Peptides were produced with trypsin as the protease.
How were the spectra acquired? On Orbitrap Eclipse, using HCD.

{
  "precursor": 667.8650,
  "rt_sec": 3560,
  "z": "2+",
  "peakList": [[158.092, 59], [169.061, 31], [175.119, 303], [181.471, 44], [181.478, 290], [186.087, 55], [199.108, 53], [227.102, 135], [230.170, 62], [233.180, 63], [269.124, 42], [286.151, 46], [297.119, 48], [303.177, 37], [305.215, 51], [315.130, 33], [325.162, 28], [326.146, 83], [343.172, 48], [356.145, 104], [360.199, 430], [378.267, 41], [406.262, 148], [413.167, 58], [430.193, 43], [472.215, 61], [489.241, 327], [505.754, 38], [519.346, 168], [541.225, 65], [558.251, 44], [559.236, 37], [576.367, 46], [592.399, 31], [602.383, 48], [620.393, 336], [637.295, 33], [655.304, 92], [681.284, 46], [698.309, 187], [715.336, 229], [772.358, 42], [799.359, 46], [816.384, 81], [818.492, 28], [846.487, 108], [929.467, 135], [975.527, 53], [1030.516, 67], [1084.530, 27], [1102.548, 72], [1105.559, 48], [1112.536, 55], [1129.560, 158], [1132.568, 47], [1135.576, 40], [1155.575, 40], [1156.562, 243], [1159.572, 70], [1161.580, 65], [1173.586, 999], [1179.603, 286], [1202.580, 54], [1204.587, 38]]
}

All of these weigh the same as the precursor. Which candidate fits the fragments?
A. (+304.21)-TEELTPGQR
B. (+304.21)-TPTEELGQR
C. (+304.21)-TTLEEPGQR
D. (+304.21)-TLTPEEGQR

Which one? D, (+304.21)-TLTPEEGQR.

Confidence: 99%
Peak identities: y(1)-17 158.092, y(1) 175.119, int(GQ) 186.087, int(TP) 199.108, int(PE) 227.102, y(2)-17 286.151, int(EGQ-18) 297.119, y(2) 303.177, intact tag 305.215, int(EGQ) 315.130, y(3)-17 343.172, int(PEE) 356.145, y(3) 360.199, a(1) 378.267, b(1) 406.262, int(PEEG) 413.167, y(4)-17 472.215, y(4) 489.241, b(2) 519.346, int(PEEGQ) 541.225, a(3) 592.399, b(3)-18 602.383, b(3) 620.393, y(6)-17 698.309, y(6) 715.336, y(7)-17 799.359, y(7) 816.384, a(5) 818.492, b(5) 846.487, y(8) 929.467, b(6) 975.527